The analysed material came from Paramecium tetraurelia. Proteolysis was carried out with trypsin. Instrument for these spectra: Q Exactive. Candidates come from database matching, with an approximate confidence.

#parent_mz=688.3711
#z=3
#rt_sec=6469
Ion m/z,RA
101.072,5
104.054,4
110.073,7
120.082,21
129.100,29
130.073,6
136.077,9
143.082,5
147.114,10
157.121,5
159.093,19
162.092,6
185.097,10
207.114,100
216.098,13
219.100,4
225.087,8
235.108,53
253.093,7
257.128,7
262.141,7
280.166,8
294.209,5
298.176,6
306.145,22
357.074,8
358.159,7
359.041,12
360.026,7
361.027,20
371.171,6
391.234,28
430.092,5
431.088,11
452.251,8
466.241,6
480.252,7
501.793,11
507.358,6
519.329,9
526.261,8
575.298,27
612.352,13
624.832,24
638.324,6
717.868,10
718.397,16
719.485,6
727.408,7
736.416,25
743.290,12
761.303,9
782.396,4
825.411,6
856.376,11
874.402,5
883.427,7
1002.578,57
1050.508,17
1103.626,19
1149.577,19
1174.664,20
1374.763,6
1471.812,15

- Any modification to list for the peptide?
  No, none.

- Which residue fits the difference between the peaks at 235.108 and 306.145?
  The interval measures 71.037 and matches alanine (A), residue mass 71.037.

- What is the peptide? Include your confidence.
  SFAANTPSLATPWSLKPFK (firm)

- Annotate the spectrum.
  120.082 = immonium F; 143.082 = int AA; 147.114 = y1; 159.093 = immonium W; 207.114 = a2; 216.098 = int NT; 235.108 = b2; 280.166 = int PSL-H2O; 298.176 = int PSL; 306.145 = b3; 371.171 = int PWS; 391.234 = y3; 501.793 = y8++; 519.329 = y4; 612.352 = int PWSLK; 727.408 = y13-H2O++; 736.416 = y13++; 1002.578 = y8; 1103.626 = y9; 1174.664 = y10

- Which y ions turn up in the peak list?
  y1, y3, y4, y8, y9, y10 and y13.

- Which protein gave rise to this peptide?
  Large ribosomal subunit protein uL4m (GSPATT00009437001, A0CQM2), residues 12 to 30; number of other genes with the same peptide: 1.

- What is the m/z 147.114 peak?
  m/z 147.114 is due to y1, that is, the last residue (K), charge 1+.

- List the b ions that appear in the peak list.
  b2 and b3.